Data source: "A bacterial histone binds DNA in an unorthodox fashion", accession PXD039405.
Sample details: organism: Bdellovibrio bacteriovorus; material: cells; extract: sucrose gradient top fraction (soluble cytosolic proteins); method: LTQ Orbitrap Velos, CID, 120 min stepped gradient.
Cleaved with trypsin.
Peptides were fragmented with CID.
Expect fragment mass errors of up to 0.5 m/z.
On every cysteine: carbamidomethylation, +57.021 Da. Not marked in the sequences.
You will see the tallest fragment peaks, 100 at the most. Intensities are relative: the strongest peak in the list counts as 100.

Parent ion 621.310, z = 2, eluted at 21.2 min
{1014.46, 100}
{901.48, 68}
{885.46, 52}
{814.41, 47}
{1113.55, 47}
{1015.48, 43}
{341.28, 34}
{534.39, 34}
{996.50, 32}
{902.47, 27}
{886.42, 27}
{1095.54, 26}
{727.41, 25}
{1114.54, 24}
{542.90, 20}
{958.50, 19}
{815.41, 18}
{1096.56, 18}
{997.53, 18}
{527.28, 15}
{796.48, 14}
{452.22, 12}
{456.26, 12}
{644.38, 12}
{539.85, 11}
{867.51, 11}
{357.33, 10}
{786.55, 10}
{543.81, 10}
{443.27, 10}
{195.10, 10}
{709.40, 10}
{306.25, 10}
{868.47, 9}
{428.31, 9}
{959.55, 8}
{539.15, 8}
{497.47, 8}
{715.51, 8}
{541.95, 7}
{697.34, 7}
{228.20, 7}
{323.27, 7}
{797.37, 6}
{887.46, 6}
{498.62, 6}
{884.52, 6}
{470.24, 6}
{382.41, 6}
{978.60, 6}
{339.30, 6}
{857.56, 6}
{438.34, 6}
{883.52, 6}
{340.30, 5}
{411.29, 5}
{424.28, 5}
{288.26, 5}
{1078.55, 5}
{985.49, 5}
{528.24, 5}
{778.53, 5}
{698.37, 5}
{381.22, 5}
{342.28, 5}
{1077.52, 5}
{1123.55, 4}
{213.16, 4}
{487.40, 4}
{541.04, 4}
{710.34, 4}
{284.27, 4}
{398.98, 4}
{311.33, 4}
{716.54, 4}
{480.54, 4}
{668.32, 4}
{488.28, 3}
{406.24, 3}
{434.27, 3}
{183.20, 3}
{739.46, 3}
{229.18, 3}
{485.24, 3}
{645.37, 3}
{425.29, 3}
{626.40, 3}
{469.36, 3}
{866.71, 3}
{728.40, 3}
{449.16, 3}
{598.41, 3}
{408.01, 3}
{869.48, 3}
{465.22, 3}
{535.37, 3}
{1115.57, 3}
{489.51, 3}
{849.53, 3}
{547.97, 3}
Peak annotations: 1014.46 y10 | 901.48 b9 | 885.46 y9 | 814.41 y8 | 1113.55 y11 | 1015.48 y10 isotope | 341.28 y3 | 902.47 b9 isotope | 886.42 y9 isotope | 1095.54 b11 | 727.41 y7 | 1114.54 y11 isotope | 958.50 b10 | 815.41 y8 isotope | 527.28 y5 | 796.48 y8-H2O | 456.26 y4 | 644.38 b6 | 867.51 y9-H2O | 357.33 b3 | 786.55 b8 | 443.27 y9++ | 709.40 y7-H2O | 428.31 b4 | 959.55 b10 isotope | 715.51 b7 | 697.34 b7-H2O | 228.20 b2 | 323.27 y3-H2O | 884.52 b9-NH3 | 339.30 b3-H2O | 438.34 y4-H2O | 883.52 b9-H2O | 411.29 b4-NH3 | 1078.55 b11-NH3 | 528.24 y5 isotope | 1077.52 b11-H2O | 487.40 a5 | 284.27 y2 | 716.54 b7 isotope | 645.37 b6 isotope | 626.40 b6-H2O | 728.40 y7 isotope | 598.41 y6
Assignment: KVEASEAADGHK - 99%
Molecular formula: C51H84N16O20
Calculated monoisotopic mass: 1240.6048 Da
Intensity explained: 67%
Bonds covered: 11 of 11
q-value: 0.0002
Protein's organism: Bdellovibrio bacteriovorus
Neutral mass: 1240.605 Da
Order taken from the database: none